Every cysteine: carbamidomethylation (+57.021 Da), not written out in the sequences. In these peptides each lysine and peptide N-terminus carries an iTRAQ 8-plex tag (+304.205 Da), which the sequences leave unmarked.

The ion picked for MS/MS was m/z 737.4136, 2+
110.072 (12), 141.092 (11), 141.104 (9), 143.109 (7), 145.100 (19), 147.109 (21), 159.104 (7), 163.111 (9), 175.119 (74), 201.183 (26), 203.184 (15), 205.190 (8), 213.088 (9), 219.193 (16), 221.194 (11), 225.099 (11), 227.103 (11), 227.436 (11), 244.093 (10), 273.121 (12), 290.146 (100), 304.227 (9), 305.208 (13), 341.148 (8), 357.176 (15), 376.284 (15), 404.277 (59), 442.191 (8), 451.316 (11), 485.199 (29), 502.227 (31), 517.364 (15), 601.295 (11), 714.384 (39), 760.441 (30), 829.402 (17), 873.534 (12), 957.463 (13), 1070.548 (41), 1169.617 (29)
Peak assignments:
y1 +R	175.119
y2 +D	290.146
y4 +PD	502.227
y5 +V	601.295
y6 +L	714.384
y7 +D	829.402
y8 +Q	957.463
y9 +L	1070.548
b1 +V	404.277
b2 +L	517.364
b5 +QDL	873.534
y2-NH3	273.121
y4-NH3	485.199
a1	376.284
PD internal	213.088
QD internal	244.093
LQD internal	357.176
Possible identities:
* VLQDLVPDDR: 0.99
Modified residues: only the fixed ones
Molecular formula: C57[13C]7H108N17[15N]O21
Calculated mass: 1472.8142 Da
Backbone bonds with an ion: 8 of 9
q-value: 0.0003
Neutral mass: 1472.813 Da
Stretches of unproven order: P7-D8

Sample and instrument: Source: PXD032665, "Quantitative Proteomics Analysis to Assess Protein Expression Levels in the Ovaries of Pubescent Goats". Biological source: Capra hircus. Sample details: strain: Anhui white goat; material: ovary; itraq mix: prepubertal and pubertal ovaries. The protease used was trypsin. The instrument was Q Exactive HF.